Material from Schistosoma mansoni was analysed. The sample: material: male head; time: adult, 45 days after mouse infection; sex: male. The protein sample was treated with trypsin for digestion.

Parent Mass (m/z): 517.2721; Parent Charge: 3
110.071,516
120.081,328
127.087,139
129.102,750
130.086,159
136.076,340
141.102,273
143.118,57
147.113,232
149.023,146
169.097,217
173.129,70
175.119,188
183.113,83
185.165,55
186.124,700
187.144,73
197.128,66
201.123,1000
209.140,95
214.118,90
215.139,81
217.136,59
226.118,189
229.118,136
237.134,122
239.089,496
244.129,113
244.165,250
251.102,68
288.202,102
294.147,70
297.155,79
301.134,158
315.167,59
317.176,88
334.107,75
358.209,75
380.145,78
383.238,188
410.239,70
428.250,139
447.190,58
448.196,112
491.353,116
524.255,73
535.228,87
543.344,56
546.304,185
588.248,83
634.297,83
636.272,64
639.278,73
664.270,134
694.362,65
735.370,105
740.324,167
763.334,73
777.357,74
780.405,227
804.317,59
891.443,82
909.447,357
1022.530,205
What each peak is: 147.113 -> y1 +K, 383.238 -> y3 +HV, 546.304 -> y4 +Y, 780.405 -> y6 +SF, 909.447 -> y7 +E, 1022.530 -> y8 +I, 214.118 -> b2 +NV, 129.102 -> y1-H2O, 130.086 -> y1-NH3, 891.443 -> y7-H2O, 186.124 -> a2, 315.167 -> internal ADK, 428.250 -> internal ADKI, 448.196 -> internal FYH, 535.228 -> internal SFYH, 110.071 -> imm H, 120.081 -> imm F, 136.076 -> imm Y
Interpretation: NVADKIESFYHVK
Conf.: 99%
Modified residues: none
Chemical formula: C71H108N18O21
Calculated monoisotopic mass: 1548.7936 Da
Intensity explained: 44%
Bonds covered: 7 of 12
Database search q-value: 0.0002
Taxon: Schistosoma mansoni
Neutral mass: 1548.794 Da
Stretches of unproven order: N1-V2, A3-K5, S8-F9, H11-V12